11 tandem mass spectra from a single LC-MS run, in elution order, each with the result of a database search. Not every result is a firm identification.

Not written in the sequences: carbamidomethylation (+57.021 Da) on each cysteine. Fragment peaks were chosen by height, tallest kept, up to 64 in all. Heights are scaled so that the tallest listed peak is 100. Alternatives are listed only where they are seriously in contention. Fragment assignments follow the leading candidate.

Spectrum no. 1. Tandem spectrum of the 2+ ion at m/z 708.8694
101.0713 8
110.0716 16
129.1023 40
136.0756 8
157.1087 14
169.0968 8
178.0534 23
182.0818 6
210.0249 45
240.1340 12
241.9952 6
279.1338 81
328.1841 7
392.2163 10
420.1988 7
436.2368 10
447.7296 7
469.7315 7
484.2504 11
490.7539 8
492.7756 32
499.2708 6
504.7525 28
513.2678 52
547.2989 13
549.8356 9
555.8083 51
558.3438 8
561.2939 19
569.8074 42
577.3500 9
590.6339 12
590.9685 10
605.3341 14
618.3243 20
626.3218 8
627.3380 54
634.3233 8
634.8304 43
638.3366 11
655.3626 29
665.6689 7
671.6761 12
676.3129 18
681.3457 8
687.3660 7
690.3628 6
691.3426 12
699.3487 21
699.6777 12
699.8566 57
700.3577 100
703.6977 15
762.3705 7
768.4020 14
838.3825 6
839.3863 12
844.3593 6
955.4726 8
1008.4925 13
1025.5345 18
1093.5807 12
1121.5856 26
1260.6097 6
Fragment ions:
101.07 Imm-Q
136.08 Imm-Y
182.08 y1+
279.13 y2+
328.18 b5++
392.22 y3+
447.73 b7-NH3++
484.25 internal QQNL
504.75 b8-NH3++
513.27 b8++
561.29 b9-NH3++
569.81 b9++
618.32 b10++
634.32 y5+
638.34 b5-NH3+
655.36 b5+
699.86 parent-H2O++
700.36 parent-NH3++
762.37 y6+
1008.49 b8-NH3+
1025.53 b8+
1121.59 b9-NH3+
1260.61 y10+
Candidate: RQVRDQQNLPY 0.95
Chemical formula: C60H97N21O19 | Mass error: -1.9 ppm | Intensity explained: 47% | Observed mass: 1415.724 Da

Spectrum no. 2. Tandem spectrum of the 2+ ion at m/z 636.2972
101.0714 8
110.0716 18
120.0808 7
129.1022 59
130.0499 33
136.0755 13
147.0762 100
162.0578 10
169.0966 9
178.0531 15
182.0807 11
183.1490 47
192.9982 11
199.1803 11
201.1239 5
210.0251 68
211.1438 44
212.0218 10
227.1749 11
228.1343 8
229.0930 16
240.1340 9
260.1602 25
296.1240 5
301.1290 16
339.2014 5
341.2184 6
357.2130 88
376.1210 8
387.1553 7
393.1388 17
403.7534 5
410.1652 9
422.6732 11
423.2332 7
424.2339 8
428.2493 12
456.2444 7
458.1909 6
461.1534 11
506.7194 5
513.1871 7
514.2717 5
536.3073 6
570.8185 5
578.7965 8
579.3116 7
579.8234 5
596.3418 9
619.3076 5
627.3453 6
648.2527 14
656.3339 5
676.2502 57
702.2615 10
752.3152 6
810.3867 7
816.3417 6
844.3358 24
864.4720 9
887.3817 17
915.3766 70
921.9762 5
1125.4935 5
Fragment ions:
101.07 Imm-Q
110.07 Imm-H
130.05 y1-NH3+
136.08 Imm-Y
147.08 y1+
169.10 internal AP
183.15 internal PL-CO
211.14 internal PL
240.13 internal APA
260.16 y2+
301.13 b2+
339.20 y3-H2O+
357.21 y3+
387.16 b7++
422.67 b8++
428.25 y4+
458.19 b9++
506.72 b10++
579.31 y6-NH3+
596.34 y6+
648.25 a6+
676.25 b6+
816.34 a8+
844.34 b8+
887.38 a9+
915.38 b9+
Candidate: YHCSGAPAAPLQ 0.90
Chemical formula: C55H82N16O17S | Mass error: +2.7 ppm | Intensity explained: 61% | Observed mass: 1270.580 Da

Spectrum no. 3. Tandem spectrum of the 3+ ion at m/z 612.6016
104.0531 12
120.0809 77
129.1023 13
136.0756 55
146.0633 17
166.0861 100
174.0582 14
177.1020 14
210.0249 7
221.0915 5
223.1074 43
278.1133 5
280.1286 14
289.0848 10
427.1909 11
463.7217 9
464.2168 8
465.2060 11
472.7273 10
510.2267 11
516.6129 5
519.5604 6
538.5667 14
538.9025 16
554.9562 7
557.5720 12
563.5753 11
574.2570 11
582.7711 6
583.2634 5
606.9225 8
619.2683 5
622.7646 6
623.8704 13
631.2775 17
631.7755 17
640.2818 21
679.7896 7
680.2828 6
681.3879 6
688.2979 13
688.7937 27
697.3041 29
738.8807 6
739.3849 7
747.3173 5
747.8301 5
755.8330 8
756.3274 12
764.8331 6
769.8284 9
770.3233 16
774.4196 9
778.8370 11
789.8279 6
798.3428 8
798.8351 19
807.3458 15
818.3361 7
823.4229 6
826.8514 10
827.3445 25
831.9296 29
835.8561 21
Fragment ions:
104.05 Imm-M
120.08 Imm-F
136.08 Imm-Y
166.09 y1+
221.09 internal GY
223.11 y2+
278.11 internal GGY
280.13 y3+
463.72 b8-H2O++
464.22 b8-NH3++
472.73 b8++
574.26 b10-NH3++
582.77 b10++
606.92 parent-NH3+++
631.28 b11-H2O++
631.78 b11-NH3++
640.28 b11++
688.30 b13-H2O++
688.79 b13-NH3++
697.30 b13++
769.83 b14-H2O++
770.32 b14-NH3++
778.84 b14++
798.34 b15-H2O++
798.84 b15-NH3++
807.35 b15++
826.85 b16-H2O++
827.34 b16-NH3++
835.86 b16++
Candidate: DRMRRGGDGYDGGYGGF 0.90
Chemical formula: C76H110N26O26S | Mass error: +1.3 ppm | Intensity explained: 65% | Observed mass: 1834.783 Da

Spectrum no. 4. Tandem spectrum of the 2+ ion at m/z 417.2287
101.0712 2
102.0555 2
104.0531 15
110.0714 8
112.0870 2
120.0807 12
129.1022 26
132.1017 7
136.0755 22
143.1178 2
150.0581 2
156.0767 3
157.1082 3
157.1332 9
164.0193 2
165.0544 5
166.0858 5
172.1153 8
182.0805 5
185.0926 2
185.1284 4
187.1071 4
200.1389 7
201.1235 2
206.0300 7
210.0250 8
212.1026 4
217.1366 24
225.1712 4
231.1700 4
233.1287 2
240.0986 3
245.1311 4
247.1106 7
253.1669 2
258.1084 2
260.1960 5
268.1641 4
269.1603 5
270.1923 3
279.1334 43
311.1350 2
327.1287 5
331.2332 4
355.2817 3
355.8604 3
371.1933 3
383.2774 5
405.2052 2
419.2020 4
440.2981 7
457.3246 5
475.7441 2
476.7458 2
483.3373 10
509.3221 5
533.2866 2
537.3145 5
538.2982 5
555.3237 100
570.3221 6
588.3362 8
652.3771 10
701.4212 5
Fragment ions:
112.09 Imm-R-NH3
136.08 Imm-Y
182.08 y1+
253.17 b2-NH3+
269.16 b5-H2O++
270.19 b2+
279.13 y2+
355.28 a3+
383.28 b3+
440.30 b4+
537.31 b5-H2O+
538.30 b5-NH3+
555.32 b5+
652.38 b6+
Candidate: RIIGDPY 0.90
Chemical formula: C38H60N10O11 | Mass error: -1.7 ppm | Intensity explained: 44% | Observed mass: 832.443 Da

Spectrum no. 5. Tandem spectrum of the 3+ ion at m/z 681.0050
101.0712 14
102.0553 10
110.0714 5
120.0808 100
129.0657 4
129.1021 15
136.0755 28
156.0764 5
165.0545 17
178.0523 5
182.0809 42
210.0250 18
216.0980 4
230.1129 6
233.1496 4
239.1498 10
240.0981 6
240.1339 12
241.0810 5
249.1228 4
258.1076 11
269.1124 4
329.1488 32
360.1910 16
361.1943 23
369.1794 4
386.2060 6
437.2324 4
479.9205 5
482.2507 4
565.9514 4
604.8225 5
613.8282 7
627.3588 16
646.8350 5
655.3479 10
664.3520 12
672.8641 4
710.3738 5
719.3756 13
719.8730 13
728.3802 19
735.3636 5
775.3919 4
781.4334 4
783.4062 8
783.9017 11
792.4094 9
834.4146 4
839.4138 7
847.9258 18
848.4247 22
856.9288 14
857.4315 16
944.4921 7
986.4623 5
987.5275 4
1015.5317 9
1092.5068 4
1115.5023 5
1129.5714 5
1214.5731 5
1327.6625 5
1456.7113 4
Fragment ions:
101.07 a1+
102.06 Imm-E
120.08 b2-H2O++
129.07 internal GA
136.08 Imm-Y
182.08 y1+
230.11 internal TQ
239.15 b2-H2O+
240.10 internal QE-H2O
240.13 b2-NH3+
258.11 internal QE
329.15 y2+
369.18 b3-NH3+
386.21 b3+
604.82 b12-H2O++
613.83 b12++
655.35 b13-H2O++
664.35 b13++
710.37 b6-NH3+
719.38 b14-H2O++
719.87 b14-NH3++
728.38 b14++
783.41 b15-H2O++
783.90 b15-NH3++
792.41 b15++
847.93 b16-H2O++
848.42 b16-NH3++
856.93 b16++
857.43 b16++ M+1
Candidate: QKEIVESGRGAATQQEFY 0.90
Chemical formula: C88H137N25O31 | Mass error: +0.9 ppm | Intensity explained: 66% | Observed mass: 2039.993 Da

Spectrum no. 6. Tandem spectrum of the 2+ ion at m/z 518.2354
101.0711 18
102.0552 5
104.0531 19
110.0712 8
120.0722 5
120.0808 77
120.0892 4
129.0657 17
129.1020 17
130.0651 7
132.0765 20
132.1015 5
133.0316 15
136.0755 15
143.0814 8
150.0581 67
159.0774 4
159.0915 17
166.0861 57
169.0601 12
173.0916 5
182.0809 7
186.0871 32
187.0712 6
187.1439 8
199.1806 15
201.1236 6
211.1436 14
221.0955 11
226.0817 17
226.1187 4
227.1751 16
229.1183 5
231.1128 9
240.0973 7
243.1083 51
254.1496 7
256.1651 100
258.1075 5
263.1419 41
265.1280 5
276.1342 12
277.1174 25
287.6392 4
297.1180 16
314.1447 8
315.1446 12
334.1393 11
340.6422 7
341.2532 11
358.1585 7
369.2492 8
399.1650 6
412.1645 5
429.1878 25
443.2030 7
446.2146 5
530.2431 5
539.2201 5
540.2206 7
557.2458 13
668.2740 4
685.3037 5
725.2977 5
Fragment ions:
101.07 Imm-Q
120.08 Imm-F
159.09 Imm-W
166.09 y1+
226.08 b2-NH3+
243.11 b2+
276.13 y2-H2O+
277.12 y2-NH3+
314.14 internal QQG
334.14 y3-NH3+
412.16 b3-NH3+
429.19 b3+
443.20 internal QWQ
540.22 b4-NH3+
557.25 b4+
668.27 b5-NH3+
685.30 b5+
725.30 b6-NH3+
Candidate: NQWQQGQF 0.95
Chemical formula: C46H62N14O14 | Mass error: -0.7 ppm | Intensity explained: 37% | Observed mass: 1034.456 Da

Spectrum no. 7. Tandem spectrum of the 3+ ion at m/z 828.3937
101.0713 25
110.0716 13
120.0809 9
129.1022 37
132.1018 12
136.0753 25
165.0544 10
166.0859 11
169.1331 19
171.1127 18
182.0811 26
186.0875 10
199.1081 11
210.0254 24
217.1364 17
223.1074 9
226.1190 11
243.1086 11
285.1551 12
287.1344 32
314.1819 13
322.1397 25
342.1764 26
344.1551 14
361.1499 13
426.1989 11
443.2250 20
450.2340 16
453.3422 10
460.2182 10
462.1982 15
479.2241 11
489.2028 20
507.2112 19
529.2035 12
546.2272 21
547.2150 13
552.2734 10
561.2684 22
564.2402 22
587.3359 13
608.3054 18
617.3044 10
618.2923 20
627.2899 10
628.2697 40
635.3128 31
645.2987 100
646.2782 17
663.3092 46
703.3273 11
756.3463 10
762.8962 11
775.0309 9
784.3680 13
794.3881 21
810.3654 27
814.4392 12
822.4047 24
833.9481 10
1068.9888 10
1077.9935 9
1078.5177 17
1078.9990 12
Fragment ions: none
Candidate: unidentified
Observed mass: 2482.159 Da

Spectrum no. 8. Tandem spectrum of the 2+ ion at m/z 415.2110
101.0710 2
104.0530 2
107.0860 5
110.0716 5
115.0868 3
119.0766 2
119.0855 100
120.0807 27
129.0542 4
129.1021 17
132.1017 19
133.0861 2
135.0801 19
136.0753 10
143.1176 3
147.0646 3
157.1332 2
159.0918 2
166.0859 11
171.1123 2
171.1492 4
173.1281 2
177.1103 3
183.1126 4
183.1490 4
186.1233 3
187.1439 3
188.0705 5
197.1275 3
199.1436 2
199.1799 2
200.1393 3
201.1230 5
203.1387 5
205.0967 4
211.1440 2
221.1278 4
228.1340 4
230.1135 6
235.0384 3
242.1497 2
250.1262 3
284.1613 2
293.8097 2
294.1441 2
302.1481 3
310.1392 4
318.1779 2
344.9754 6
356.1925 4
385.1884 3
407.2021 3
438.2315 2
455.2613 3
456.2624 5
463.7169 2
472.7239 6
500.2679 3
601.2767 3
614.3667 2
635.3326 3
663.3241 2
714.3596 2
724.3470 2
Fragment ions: none
Candidate: no confident match
Observed mass: 828.407 Da

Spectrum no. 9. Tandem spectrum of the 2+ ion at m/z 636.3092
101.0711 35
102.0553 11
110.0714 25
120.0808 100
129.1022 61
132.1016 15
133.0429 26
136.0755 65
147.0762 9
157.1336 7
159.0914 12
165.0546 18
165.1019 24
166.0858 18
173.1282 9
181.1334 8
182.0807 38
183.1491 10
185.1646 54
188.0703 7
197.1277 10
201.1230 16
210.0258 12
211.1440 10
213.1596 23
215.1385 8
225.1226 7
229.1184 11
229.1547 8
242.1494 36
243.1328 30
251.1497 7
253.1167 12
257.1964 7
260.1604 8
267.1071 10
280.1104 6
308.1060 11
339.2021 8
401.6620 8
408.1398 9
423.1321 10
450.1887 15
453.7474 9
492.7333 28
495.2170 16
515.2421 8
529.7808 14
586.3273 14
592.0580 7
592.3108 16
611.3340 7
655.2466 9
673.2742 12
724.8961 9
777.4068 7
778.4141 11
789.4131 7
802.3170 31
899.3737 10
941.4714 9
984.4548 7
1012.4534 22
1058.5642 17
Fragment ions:
101.07 Imm-Q
102.06 Imm-E
110.07 Imm-H
120.08 Imm-F
132.10 y1+
133.04 Imm-C(cam)
242.15 y2-H2O+
243.13 y2-NH3+
260.16 y2+
280.11 a2+
308.11 b2+
339.20 internal PLQ
401.66 b6++
423.13 b3+
450.19 b7++
495.22 internal DIHE
673.27 b5+
802.32 b6+
899.37 b7+
984.45 a8+
1012.45 b8+
Candidate: FCDIHEPLQL 0.98
Chemical formula: C57H86N14O17S | Mass error: +1.8 ppm | Intensity explained: 40% | Observed mass: 1270.604 Da

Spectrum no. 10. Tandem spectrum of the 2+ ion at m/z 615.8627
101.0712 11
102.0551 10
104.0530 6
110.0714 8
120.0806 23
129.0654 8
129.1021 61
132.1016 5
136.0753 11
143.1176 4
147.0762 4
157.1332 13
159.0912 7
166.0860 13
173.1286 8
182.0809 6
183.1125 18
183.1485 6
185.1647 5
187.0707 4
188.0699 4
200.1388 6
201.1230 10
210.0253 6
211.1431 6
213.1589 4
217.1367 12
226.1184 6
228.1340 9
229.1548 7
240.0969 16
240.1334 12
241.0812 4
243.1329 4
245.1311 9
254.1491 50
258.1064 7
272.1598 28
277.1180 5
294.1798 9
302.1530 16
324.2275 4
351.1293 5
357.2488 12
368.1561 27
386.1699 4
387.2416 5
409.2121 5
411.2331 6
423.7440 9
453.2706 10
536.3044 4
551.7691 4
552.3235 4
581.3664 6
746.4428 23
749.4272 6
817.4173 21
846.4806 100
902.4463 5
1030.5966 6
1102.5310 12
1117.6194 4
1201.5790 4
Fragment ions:
136.08 Imm-Y
173.13 a2+
182.08 y1+
183.11 b2-H2O+
201.12 b2+
254.15 b3-H2O+
272.16 b3+
423.74 y7++
552.32 internal PANIR
749.43 y6+
846.48 y7+
1030.60 y9+
Candidate: ISAIPANIRIY 0.95
Chemical formula: C57H95N15O15 | Mass error: -1.9 ppm | Intensity explained: 34% | Observed mass: 1229.711 Da

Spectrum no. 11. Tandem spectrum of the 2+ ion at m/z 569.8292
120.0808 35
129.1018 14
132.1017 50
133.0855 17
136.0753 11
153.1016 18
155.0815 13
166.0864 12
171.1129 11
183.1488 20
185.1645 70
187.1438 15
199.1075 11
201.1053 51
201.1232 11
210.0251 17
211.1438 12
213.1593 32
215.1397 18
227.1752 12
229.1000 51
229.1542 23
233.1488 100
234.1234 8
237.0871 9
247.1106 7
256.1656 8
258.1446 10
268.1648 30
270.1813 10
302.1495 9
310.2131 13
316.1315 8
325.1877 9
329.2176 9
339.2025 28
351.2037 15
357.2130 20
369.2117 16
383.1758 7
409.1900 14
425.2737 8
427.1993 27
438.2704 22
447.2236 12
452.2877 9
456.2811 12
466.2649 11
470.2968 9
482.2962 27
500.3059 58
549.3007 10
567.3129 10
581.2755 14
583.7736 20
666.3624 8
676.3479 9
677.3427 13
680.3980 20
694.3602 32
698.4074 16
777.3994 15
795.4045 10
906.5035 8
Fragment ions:
132.10 y1+
185.16 a2+
213.16 b2+
215.14 y2-H2O+
233.15 y2+
268.16 internal PGL
310.21 b3+
369.21 internal TPGL
427.20 internal PMPT
466.26 internal PTPGL
482.30 y5-H2O+
500.31 y5+
567.31 internal PTPGLT
581.28 internal PMPTPG
680.40 y7-H2O+
698.41 y7+
906.50 b9+
Candidate: LVPMPTPGLTL 0.98
Chemical formula: C53H91N11O14S | Mass error: -2.6 ppm | Intensity explained: 42% | Observed mass: 1137.644 Da

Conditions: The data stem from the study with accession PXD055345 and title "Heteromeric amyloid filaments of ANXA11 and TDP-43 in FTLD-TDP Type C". Organism(s): Homo sapiens. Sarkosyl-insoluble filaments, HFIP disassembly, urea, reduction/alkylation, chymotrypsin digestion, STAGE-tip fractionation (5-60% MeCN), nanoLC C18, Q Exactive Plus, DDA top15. The sample: material: prefrontal cortex, sarkosyl-insoluble filament extract; clinical group: FTLD-TDP type C; extract: sarkosyl-insoluble, chymotrypsin digest; fraction: 2. Digestion of the proteins employed chymotrypsin. Setup: Q Exactive Plus, HCD.